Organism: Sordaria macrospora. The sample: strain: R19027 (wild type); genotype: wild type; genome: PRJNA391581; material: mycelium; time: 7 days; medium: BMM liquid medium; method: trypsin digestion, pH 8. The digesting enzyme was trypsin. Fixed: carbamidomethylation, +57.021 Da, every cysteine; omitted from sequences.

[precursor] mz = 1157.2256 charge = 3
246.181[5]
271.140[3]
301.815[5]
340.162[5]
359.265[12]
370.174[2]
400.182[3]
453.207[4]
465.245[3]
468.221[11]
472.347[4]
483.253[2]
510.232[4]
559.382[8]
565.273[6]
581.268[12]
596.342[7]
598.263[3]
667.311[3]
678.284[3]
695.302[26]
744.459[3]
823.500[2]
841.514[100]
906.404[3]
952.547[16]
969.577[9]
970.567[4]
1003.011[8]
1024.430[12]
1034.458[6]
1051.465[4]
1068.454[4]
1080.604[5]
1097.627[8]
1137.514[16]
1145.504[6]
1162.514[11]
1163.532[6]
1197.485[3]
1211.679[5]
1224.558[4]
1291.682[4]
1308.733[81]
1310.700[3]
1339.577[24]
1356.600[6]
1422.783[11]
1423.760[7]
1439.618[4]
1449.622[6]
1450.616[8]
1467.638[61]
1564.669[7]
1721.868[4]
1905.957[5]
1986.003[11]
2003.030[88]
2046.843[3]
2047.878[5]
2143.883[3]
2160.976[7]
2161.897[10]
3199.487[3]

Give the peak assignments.
246.181 y2 +VK; 359.265 y3 +L; 472.347 y4 +I; 559.382 y5 +S; 744.459 y7 +GQ; 841.514 y8 +P; 969.577 y9 +Q; 1097.627 y10 +Q; 1211.679 y11 +N; 1308.733 y12 +P; 1422.783 y13 +N; 1721.868 y18; 1905.957 y20 +PS; 2003.030 y21 +P; 3199.487 y32; 271.140 b3 +AAQ; 400.182 b4 +E; 1024.430 b10; 1137.514 b11 +I; 1224.558 b12 +S; 1339.577 b13 +D; 1467.638 b14 +Q; 1564.669 b15 +P; 2047.878 b22; 2161.897 b23 +N; 823.500 y8-H2O; 952.547 y9-NH3; 1080.604 y10-NH3; 1291.682 y12-NH3; 1986.003 y21-NH3; 1449.622 b14-H2O; 1450.616 b14-NH3; 340.162 int(PNQ); 370.174 int(PGQS); 453.207 int(DHIS); 465.245 int(VDHI); 468.221 int(PNQQ); 483.253 int(PGQSI); 565.273 int(PNQQP); 596.342 int(PGQSIL)

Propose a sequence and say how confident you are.
  AAQESGEVDHISDQPPSGGGGANPNQQPGQSILVK, probability 99%

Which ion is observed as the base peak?
m/z 841.514: y8, the last 8 residues (PGQSILVK), charge 1+.

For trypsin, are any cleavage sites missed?
None present.

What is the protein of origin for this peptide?
Serine/threonine-protein phosphatase (SMACR_08068, A0A8S8ZSM0), residues 139 to 173.

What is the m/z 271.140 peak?
The ion b3 gives the peak at m/z 271.140; it corresponds to the first 3 residues (AAQ), charge 1+.